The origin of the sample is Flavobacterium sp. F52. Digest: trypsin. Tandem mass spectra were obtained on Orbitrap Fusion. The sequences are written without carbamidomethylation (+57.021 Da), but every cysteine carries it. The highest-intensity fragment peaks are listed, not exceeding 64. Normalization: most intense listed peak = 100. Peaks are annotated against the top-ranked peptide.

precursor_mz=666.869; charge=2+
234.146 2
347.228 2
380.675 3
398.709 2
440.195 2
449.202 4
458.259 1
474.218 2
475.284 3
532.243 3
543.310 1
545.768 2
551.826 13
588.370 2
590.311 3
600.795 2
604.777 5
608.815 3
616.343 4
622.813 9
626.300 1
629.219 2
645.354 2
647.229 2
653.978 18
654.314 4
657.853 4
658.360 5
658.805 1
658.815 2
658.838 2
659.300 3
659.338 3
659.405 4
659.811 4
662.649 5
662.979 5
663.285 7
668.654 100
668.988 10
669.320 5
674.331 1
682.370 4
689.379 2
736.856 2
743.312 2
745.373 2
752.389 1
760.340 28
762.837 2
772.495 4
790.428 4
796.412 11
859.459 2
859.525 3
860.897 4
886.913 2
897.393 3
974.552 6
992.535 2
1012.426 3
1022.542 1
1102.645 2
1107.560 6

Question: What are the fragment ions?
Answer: 234.146 (y2 +SK), 347.228 (y3 +L), 475.284 (y4 +Q), 588.370 (y5 +I), 659.405 (y6 +A), 772.495 (y7 +L), 859.525 (y8 +S), 974.552 (y9 +D), 1102.645 (y10 +K), 551.826 (y10^2), 616.343 (y11^2 +E), 474.218 (b4), 674.331 (b6 +SL), 745.373 (b7 +A), 458.259 (y4-NH3), 543.310 (y10-NH3^2), 658.360 (prec-NH3^2)

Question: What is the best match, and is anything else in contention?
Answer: TEKDSLAIQLSK, high, 99%

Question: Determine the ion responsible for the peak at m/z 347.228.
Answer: The signal at m/z 347.228 is annotated y3: the last 3 residues (LSK), charge 1+.

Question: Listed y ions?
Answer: y2, y3, y4, y5, y6, y7, y8, y9, y10 and y11.

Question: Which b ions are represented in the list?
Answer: b4, b6 and b7.

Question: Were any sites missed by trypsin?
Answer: Missed cleavages: 1; C-terminal to K3.